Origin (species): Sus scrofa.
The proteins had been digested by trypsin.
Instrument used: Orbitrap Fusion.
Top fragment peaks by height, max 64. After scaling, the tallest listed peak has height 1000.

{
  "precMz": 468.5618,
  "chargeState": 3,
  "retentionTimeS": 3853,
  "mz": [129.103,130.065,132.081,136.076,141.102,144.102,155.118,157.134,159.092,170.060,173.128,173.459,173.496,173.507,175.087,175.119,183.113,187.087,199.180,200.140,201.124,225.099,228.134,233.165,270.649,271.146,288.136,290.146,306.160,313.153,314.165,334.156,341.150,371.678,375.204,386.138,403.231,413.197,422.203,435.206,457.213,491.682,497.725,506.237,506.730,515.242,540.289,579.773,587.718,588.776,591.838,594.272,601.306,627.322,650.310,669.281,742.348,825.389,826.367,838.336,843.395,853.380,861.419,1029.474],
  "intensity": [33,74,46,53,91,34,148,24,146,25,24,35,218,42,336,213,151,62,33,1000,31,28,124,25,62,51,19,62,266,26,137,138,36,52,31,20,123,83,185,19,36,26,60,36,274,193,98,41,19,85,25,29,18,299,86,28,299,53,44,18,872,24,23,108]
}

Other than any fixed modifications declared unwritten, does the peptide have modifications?
No, nothing to report.

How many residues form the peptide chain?
It contains 11 residues.

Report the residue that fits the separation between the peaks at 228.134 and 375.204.
Measured gap 147.070 versus residue mass 147.068: a match to phenylalanine (F).

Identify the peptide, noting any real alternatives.
NIFWTDSHLDR [near certain, 99%]

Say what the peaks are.
y1 +R = 175.119; y2 +D = 290.146; y3 +L = 403.231; y4 +H = 540.289; y4++ = 270.649; y5 +S = 627.322; y5++ = 314.165; y6 +D = 742.348; y6++ = 371.678; y7 +T = 843.395; y7++ = 422.203; y8 +W = 1029.474; y8++ = 515.242; y9++ +F = 588.776; b2 +NI = 228.134; b3 +F = 375.204; y7-H2O = 825.389; y7-NH3 = 826.367; y7-H2O++ = 413.197; y8-H2O++ = 506.237; y8-NH3++ = 506.730; y9-H2O++ = 579.773; a2 = 200.140; int(SH) = 225.099; int(WT) = 288.136; int(FW-CO) = 306.160; int(FW) = 334.156; int(FWT) = 435.206; W immonium = 159.092